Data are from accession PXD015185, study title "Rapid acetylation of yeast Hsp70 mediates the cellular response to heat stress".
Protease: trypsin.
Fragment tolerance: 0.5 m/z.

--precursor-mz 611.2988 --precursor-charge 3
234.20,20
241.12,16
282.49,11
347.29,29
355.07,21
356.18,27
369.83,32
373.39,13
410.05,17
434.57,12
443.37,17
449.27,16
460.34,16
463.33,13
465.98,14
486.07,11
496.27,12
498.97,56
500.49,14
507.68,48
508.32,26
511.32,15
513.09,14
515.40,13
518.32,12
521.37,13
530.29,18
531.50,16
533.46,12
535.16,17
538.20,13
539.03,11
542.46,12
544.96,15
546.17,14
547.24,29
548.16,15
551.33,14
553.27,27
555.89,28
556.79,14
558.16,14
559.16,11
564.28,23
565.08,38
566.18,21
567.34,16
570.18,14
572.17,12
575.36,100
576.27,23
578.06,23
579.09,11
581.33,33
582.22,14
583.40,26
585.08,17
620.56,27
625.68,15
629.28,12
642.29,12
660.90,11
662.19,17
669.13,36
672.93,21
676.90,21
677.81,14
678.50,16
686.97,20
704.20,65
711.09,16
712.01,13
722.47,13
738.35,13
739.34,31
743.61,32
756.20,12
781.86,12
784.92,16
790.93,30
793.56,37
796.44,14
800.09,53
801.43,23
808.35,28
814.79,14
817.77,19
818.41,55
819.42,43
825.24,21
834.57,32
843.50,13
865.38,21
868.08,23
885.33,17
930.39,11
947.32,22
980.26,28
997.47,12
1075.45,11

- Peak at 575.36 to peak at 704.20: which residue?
  The match is glutamate (E): gap 128.84, residue mass 129.04.

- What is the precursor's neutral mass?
  1830.875 Da, where the mass equals 3 times (m/z − 1.00728).

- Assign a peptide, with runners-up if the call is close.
  - QIHTFEEENEDIISK (0.99)

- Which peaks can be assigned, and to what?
  234.20 y2; 347.29 y3; 460.34 y4; 575.36 y5; 704.20 y6; 818.41 y7; 410.05 y7 2+; 947.32 y8; 676.90 y11 2+; 885.33 b7; 507.68 b8 2+; 565.08 b9 2+; 629.28 b10 2+; 686.97 b11 2+; 743.61 b12 2+; 800.09 b13 2+; 738.35 b6-H2O; 739.34 b6-NH3; 498.97 b8-H2O 2+; 790.93 b13-H2O 2+; 834.57 b14-H2O 2+; 443.37 b7 2+ or y4-NH3; 843.50 b14 2+ or y14-H2O 2+; 576.27 y5 iso1

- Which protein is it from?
  Ubiquitin ligase-binding protein BUL2 (BUL2, Q03758), residues 800 to 814.

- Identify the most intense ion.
  m/z 575.36 is identified as y5, representing the last 5 residues (DIISK), charge 1+.

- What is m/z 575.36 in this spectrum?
  That's y5 at m/z 575.36, in other words the last 5 residues (DIISK), charge 1+.